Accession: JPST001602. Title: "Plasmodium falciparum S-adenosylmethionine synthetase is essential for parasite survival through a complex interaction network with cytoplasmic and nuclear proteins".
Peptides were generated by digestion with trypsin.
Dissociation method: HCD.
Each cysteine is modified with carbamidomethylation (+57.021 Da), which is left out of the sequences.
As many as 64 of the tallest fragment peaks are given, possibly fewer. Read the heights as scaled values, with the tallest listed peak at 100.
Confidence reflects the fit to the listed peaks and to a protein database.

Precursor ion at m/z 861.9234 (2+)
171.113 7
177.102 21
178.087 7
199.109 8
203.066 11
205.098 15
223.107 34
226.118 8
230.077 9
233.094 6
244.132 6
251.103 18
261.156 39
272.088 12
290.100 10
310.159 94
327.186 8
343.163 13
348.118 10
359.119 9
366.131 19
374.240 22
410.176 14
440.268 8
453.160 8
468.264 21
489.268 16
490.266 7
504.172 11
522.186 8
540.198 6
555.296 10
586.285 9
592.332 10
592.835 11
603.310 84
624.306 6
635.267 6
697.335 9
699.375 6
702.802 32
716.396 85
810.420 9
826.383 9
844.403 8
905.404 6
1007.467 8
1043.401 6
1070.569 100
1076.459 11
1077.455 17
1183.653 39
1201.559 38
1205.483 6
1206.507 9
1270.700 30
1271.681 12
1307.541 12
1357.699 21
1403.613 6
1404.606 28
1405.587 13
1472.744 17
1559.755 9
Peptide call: YSDSSIK(bio)INDLNK, probability 90%
Modifications: biotinylation on K7
Formula: C74H119N19O26S
Monoisotopic mass: 1721.8294 Da
Precursor mass error: +1.6 ppm
Precursor neutral mass: 1721.832 Da
Residues whose order the peaks leave open: Y1-S2, N12-K13
Fragment annotation: y(7) 1070.569, y(6) 716.396, y(5) 603.310, y(2) 261.156, y(8) 1183.653, a(2) 223.107, y(9) 1270.700, y(3) 374.240, internal IK(bio) 468.264, b(3) 366.131, b(2) 251.103, y(11) 1472.744, y(4) 489.268, internal IND 343.163, internal SDS-H2O 272.088, y(8)++ isotope 592.835, internal SD 203.066, b(3)-H2O 348.118, internal SDS 290.100, internal SIK(bio) 555.296, y(8)++ 592.332, internal ND 230.077, internal K(bio)IND 697.335, y(5)-NH3 586.285, b(4) 453.160, internal IK(bio)-CO 440.268, b(5)-H2O 522.186, b(2)-H2O 233.094, y(2)-NH3 244.132, b(5) 540.198, b(6)-H2O 635.267, y(6)-NH3 699.375